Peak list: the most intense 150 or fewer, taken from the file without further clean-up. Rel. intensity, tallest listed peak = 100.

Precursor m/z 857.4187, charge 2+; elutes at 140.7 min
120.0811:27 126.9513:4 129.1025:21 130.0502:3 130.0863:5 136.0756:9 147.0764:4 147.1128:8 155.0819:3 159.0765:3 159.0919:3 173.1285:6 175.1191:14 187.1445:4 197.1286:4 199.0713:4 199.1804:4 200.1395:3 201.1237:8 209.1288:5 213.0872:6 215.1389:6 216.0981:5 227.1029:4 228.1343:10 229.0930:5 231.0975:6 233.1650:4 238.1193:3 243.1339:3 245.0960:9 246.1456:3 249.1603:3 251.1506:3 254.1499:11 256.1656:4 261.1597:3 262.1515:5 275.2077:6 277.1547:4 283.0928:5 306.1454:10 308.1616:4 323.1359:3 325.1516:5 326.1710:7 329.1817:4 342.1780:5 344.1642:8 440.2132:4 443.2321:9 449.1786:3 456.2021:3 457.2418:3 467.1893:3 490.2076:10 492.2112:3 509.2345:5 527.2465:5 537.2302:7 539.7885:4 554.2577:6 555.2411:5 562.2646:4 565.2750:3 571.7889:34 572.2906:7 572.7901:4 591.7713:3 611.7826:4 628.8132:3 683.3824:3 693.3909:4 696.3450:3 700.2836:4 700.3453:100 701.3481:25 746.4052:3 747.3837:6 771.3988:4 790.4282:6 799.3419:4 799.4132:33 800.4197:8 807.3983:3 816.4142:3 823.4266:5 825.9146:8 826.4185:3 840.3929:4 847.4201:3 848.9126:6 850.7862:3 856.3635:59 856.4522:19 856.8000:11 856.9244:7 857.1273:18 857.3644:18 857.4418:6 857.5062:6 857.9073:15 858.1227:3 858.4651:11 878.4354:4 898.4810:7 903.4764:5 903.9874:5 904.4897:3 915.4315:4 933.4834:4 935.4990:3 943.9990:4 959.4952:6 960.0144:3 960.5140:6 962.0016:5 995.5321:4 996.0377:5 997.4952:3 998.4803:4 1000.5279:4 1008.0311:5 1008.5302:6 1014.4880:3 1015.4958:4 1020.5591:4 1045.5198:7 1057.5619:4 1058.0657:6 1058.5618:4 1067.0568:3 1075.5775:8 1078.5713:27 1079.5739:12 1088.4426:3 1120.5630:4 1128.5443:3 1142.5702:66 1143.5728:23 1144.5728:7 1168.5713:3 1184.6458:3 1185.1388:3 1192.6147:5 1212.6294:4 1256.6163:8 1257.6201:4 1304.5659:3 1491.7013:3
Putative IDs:
1. ETLNNPM(ox)VVPIC(nem)SR - 0.99
Modified residues: oxidation on M7 and N-ethylmaleimide on C12
Chemical formula: C72H120N20O24S2
Calculated monoisotopic mass: 1712.8226 Da
Precursor error: +0.2 ppm
Share of listed intensity explained: 46%
Order taken from the database: E1-T2, L3-N4, P10-I11
Peak identities: 175.1191: y1 | 187.1445: internal TL-28 | 197.1286: internal VP | 200.1395: internal LN-28 | 213.0872: b2-18 | 215.1389: internal TL | 228.1343: internal LN | 229.0930: internal NN | 231.0975: b2 | 245.0960: internal PM(ox) | 262.1515: y2 | 326.1710: b3-18 | 329.1817: internal TLN | 342.1780: internal LNN | 344.1642: internal PM(ox)V | 440.2132: b4-18 | 443.2321: internal PM(ox)VV | 490.2076: y3 | 539.7885: y9-64^2 | 554.2577: b5-18 | 555.2411: b5-17 | 571.7889: y9^2 | 572.2906: y9^2+i | 572.7901: y9^2+2i | 628.8132: y10^2 | 700.3453: y5 | 701.3481: y5+i | 799.4132: y6 | 800.4197: y6+i | 848.9126: precursor-17^2 | 898.4810: y7 | 915.4315: b8 | 1014.4880: b9 | 1015.4958: b9+i | 1045.5198: y8 | 1078.5713: y9-64 | 1079.5739: y9-64+i | 1142.5702: y9 | 1143.5728: y9+i | 1144.5728: y9+2i | 1192.6147: y10-64 | 1256.6163: y10 | 1257.6201: y10+i

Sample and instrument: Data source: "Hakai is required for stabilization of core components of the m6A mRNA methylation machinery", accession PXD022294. Biological source: Drosophila melanogaster. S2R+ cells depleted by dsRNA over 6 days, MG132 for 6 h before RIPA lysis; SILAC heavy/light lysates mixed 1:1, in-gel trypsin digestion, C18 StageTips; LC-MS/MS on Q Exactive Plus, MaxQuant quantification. Recorded for this sample: strain: S2R+; material: cells; genotype: control knockdown (lacZ dsRNA). enzyme=trypsin. Recorded with HCD fragmentation (instrument: Q Exactive Plus).